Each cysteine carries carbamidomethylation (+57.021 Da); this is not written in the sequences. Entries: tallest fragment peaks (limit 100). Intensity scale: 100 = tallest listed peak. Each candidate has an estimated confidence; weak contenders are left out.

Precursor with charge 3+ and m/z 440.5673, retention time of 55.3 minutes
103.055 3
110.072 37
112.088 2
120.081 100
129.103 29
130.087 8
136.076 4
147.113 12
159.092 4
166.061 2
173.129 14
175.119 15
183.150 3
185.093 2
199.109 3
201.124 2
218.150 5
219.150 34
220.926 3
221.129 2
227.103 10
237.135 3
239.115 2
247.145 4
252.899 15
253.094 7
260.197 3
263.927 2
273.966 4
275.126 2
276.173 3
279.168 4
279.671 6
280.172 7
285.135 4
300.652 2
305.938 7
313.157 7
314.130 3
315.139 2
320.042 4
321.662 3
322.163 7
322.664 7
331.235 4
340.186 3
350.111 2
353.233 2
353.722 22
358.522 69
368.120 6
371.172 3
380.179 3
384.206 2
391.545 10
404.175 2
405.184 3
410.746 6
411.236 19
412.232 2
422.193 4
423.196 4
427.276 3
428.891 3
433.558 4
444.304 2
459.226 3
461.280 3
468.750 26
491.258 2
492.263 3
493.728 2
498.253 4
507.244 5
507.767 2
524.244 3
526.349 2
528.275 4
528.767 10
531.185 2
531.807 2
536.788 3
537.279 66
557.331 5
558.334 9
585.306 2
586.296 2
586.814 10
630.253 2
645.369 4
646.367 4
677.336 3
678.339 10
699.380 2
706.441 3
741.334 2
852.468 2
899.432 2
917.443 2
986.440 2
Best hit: FVHDN[Deamidated]YVIRR
How sure: almost certain, 98%
Modified residues: deamidation on N5 | Theoretical neutral mass: 1318.6782 Da | Mass error: +1.4 ppm | Protein: Carbamoyl-phosphate synthase [ammonia], mitochondrial (Cps1, Q8C196) | Measured neutral mass: 1318.680 Da
Matched peaks:
- y1, 175.12
- y3, 444.30
- y5, 706.44
- y5²⁺, 353.72
- y6²⁺, 411.24
- y7²⁺, 468.75
- y8²⁺, 537.28
- y8³⁺, 358.52
- y9²⁺, 586.81
- y9³⁺, 391.55
- b2, 247.15
- b3, 384.21
- y3-NH3, 427.28
- y4-NH3, 526.35
- y8-H2O²⁺, 528.28
- y8-NH3²⁺, 528.77
- a2, 219.15
- int. VH, 237.14
- int. HD, 253.09
- int. HDN[Deamidated], 368.12
- int. HDN[Deamidated]Y, 531.19
- imm(H), 110.07
- imm(R-NH3), 112.09
- imm(F), 120.08
- imm(Y), 136.08

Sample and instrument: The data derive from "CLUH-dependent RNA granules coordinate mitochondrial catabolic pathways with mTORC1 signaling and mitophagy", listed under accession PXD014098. Source organism: Mus musculus. Recorded for this sample: material: primary hepatocytes; genotype: liver-specific Cluh knockout. Digestion of the proteins employed trypsin. For these measurements the instrument was Q Exactive and fragmentation was done by HCD.